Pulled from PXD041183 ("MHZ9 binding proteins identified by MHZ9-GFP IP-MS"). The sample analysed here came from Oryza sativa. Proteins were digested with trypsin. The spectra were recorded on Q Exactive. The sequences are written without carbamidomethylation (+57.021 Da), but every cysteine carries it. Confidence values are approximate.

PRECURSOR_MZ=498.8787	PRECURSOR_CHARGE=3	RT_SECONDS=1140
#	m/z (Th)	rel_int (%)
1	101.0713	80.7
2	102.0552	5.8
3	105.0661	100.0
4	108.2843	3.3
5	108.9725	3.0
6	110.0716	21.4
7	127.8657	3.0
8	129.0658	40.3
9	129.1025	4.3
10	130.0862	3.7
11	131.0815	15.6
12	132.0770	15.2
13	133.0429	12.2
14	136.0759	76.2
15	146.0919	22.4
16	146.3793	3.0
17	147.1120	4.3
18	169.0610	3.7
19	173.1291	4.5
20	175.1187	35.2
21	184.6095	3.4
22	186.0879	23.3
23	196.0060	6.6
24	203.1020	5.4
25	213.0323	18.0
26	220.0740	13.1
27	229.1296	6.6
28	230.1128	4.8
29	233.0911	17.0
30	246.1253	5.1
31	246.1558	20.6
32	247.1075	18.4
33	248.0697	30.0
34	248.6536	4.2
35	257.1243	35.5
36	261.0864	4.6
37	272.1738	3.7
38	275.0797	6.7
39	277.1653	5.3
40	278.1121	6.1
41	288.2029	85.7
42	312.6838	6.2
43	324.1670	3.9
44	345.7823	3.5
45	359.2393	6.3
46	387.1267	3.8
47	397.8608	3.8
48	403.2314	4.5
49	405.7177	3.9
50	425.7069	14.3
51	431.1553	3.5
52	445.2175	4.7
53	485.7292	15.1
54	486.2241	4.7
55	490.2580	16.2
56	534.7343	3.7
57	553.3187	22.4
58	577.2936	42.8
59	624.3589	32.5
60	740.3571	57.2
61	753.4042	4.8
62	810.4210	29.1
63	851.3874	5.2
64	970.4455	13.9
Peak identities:
mz,ion
175.12,y1
246.16,y2
359.24,y3
248.65,y4^2+
553.32,y5
277.17,y5^2+
624.36,y6
312.68,y6^2+
753.40,y7
810.42,y8
405.72,y8^2+
970.45,y9
485.73,y9^2+
248.07,b2
229.13,y2-17
220.07,a2
102.06,imm(E)
110.07,imm(H)
133.04,imm(C(cam))
136.08,imm(Y)
Peptide call: SCYNCGEAGHIAR (0.99)
Modified residues: only the fixed ones | Monoisotopic mass: 1493.6140 Da | Measured neutral mass: 1493.614 Da
Looks chimeric with: AGQYSSDLR (2+), giving b2 129.07, b3 257.12, y2 288.20, y3 403.23, y4 490.26, y5 577.29, y6 740.36